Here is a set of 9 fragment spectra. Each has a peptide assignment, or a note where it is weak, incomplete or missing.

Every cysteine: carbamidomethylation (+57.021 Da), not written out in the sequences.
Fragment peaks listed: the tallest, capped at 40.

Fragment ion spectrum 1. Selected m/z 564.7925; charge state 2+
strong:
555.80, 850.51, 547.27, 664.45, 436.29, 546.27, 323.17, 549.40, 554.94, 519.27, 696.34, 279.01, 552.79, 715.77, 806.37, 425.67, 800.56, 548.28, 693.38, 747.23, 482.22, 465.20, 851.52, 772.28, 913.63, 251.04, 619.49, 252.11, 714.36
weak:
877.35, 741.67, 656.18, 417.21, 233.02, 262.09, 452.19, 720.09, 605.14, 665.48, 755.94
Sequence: YDWDLLAAR[+6.0201]
ID confidence: near certain
Formula: C46[13C]6H75N13O15 | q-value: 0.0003 | Species: Homo sapiens
Peak labels:
- 555.80: precursor-H2O^2
- 850.51: y7
- 664.45: y6
- 436.29: y4
- 323.17: y3
- 549.40: y5
- 279.01: b2
- 806.37: b6
- 425.67: y7^2
- 693.38: b5
- 465.20: b3
- 851.52: y7 13C
- 251.04: a2
- 877.35: b7
- 665.48: y6 13C

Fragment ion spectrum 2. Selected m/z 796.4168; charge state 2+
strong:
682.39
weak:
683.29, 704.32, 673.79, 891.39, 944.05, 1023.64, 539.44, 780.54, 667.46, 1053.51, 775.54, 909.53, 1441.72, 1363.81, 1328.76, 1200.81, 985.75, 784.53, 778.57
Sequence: DIPNENELQFQIK[+4.0251]
ID confidence: near certain
Formula: C70H106[2H]4N18O24 | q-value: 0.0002 | Species: Homo sapiens
Peak labels:
- 682.39: y11^2
- 1023.64: y8
- 539.44: y4
- 667.46: y5
- 1053.51: b9
- 1441.72: b12

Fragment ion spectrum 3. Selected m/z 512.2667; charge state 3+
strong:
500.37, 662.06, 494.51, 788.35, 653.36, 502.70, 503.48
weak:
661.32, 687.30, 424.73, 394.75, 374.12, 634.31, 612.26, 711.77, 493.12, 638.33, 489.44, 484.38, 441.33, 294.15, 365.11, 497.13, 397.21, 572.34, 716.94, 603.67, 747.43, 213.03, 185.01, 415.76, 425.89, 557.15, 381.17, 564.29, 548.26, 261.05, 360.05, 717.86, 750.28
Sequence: QLYQTLTDYDIR[+6.0201]
ID confidence: likely
Peak labels:
- 788.35: y6
- 687.30: y5
- 424.73: b7^2
- 394.75: y6^2
- 634.31: b5
- 612.26: b10-H2O^2
- 294.15: y2
- 572.34: y4
- 747.43: b6

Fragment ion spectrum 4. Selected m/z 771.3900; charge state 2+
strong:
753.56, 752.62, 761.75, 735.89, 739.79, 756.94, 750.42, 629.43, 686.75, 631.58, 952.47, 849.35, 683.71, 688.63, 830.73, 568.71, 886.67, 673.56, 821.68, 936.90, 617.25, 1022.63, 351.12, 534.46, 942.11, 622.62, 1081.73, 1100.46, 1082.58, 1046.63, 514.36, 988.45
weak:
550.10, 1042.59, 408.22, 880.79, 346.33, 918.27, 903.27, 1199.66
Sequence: CMSELWR[+6.0201]MER[+6.0201]K[+4.0251]
ID confidence: long shot
Peak labels:
- 952.47: b7-NH3
- 351.12: a3
- 1100.46: b8

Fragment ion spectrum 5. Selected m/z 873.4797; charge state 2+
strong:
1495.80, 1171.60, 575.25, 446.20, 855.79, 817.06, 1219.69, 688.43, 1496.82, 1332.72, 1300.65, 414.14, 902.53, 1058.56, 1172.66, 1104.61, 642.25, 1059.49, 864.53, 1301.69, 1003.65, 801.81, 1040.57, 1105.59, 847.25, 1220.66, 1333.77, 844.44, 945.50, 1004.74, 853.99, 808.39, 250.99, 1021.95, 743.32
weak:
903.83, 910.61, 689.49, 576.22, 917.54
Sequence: IHYLDTTTLIEPAPR[+6.0201]
ID confidence: near certain
Formula: C73[13C]6H126N20O24 | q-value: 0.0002 | Species: Homo sapiens
Peak labels:
- 1495.80: y13
- 1171.60: b10
- 575.25: y5
- 446.20: y4
- 817.06: y14^2
- 1219.69: y11
- 688.43: y6
- 1496.82: y13 13C
- 1332.72: y12
- 1300.65: b11
- 414.14: b3
- 902.53: y8
- 1058.56: b9
- 1172.66: b10 13C
- 1104.61: y10
- 642.25: b5
- 1059.49: b9 13C
- 864.53: precursor-H2O^2
- 1301.69: b11 13C
- 1003.65: y9
- 1040.57: b9-H2O
- 1105.59: y10 13C
- 1220.66: y11 13C
- 1333.77: y12 13C
- 844.44: b7
- 945.50: b8
- 1004.74: y9 13C
- 250.99: b2
- 743.32: b6
- 689.49: y6 13C
- 576.22: y5 13C

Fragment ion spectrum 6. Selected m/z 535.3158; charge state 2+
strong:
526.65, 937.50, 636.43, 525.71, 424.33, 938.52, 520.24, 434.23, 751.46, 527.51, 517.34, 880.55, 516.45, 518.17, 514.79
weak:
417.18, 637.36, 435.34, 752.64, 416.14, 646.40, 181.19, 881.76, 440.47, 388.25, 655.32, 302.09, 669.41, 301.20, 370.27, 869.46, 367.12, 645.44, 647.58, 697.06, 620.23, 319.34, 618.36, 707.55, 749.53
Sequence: K[+4.0251]GEDVLGSVR[+6.0201]
ID confidence: near certain
Formula: C38[13C]6H74[2H]4N14O16 | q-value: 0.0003 | Species: Homo sapiens
Peak labels:
- 526.65: precursor-H2O^2
- 937.50: y9
- 636.43: y6
- 424.33: y4
- 938.52: y9 13C
- 520.24: y5-NH3
- 434.23: b4
- 751.46: y7
- 880.55: y8
- 417.18: b4-NH3
- 637.36: y6 13C
- 435.34: b4 13C
- 752.64: y7 13C
- 416.14: b4-H2O
- 646.40: b6
- 181.19: y1
- 302.09: b3-NH3
- 301.20: b3-H2O
- 647.58: b6 13C
- 319.34: b3

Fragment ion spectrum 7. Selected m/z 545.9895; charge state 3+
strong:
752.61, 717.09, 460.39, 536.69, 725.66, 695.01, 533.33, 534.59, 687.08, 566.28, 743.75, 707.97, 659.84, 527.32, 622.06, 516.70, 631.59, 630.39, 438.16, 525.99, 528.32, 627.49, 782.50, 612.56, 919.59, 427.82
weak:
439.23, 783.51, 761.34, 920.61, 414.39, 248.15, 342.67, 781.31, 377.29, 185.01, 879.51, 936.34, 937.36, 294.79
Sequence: K[+4.0251]ADVDAIHEYLLLK[+4.0251]
ID confidence: near certain
Formula: C75H114[2H]8N18O22 | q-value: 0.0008 | Species: Homo sapiens
Peak labels:
- 752.61: y13^2
- 717.09: y12^2
- 460.39: y7^2
- 533.33: b5
- 687.08: b12^2
- 743.75: b13^2 or y13-H2O^2
- 707.97: y12-H2O^2
- 659.84: y11^2
- 516.70: y8^2
- 630.39: b11^2
- 782.50: y6
- 919.59: y7
- 427.82: b8^2
- 783.51: y6 13C
- 920.61: y7 13C
- 377.29: y3

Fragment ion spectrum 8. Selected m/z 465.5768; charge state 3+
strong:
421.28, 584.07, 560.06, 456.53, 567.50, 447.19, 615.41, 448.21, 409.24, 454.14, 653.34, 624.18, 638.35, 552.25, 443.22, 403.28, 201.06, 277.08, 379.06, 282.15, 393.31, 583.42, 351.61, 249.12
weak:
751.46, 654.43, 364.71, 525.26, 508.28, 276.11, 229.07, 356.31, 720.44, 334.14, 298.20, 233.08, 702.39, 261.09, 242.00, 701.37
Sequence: unassigned

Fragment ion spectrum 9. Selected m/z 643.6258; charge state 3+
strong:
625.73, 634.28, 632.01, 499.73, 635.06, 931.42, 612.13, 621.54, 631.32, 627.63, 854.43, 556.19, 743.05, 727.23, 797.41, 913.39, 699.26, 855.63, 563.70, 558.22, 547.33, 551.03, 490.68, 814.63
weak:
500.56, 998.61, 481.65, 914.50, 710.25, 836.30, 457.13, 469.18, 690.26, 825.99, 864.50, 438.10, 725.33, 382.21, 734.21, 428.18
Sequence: DGSGGASGTLQPSSGGGSSNSR[+6.0201]
ID confidence: very likely
Formula: C66[13C]6H119N27O35 | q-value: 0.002 | Species: Homo sapiens
Peak labels:
- 499.73: y11^2
- 931.42: b11
- 621.54: b15-H2O^2
- 556.19: y5
- 743.05: y16^2
- 727.23: y8
- 797.41: y9-NH3
- 913.39: b11-H2O
- 699.26: y15^2
- 563.70: y12^2
- 558.22: b13^2
- 490.68: y11-H2O^2
- 998.61: y11
- 914.50: b11-H2O 13C
- 710.25: y8-NH3
- 457.13: b11-H2O^2
- 469.18: y4
- 690.26: b9
- 382.21: y3

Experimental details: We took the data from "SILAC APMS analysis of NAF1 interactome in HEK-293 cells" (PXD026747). The sample analysed here came from Homo sapiens. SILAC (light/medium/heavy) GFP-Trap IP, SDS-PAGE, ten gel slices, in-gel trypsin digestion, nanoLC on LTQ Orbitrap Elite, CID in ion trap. Digestion was done with trypsin. Tandem mass spectra were obtained on LTQ Orbitrap Elite. Expect fragment mass errors of up to 0.5 m/z.